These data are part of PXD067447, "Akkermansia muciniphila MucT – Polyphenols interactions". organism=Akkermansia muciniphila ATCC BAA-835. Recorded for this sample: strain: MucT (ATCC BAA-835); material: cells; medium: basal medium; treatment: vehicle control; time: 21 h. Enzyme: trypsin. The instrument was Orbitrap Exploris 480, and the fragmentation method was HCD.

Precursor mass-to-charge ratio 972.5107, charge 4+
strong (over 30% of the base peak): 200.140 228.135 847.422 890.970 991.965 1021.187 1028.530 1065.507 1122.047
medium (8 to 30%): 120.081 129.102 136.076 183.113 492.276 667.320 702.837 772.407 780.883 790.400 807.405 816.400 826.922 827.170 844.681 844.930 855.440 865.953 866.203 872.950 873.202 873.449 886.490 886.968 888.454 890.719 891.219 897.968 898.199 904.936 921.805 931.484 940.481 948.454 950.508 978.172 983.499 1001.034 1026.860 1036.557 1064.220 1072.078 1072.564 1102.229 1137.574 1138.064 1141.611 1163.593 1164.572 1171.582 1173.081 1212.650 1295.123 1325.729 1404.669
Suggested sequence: QVPGSGLKFTDSDVEAIAATGAEVAFLALPHGVAASYAR (0.90)
Modifications: none
Chemical formula: C174H272N46O55
Calculated monoisotopic mass: 3885.9901 Da
Share of listed intensity explained: 34%
Backbone bonds with an ion: 13 of 38
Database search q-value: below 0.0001
Source protein: N-acetyl-gamma-glutamyl-phosphate reductase (argC, B2UKZ6)
Protein positions: 53-91
Taxon: Akkermansia muciniphila
Measured neutral mass: 3886.014 Da
Peak annotations: imm F at 120.08, imm Y at 136.08, a2+ at 200.14, b2+ at 228.14, b15++ at 780.88, b16-H2O++ at 807.41, b16++ at 816.40, b17++ at 872.95, b17++ M+1 at 873.45, y17++ at 886.49, y9+ at 931.48, y19++ at 950.51, y20++ at 1001.03, y10+ at 1028.53, y21++ at 1036.56, y22++ at 1072.08, y11+ at 1141.61, b24-H2O++ at 1163.59, y12+ at 1212.65, y13+ at 1325.73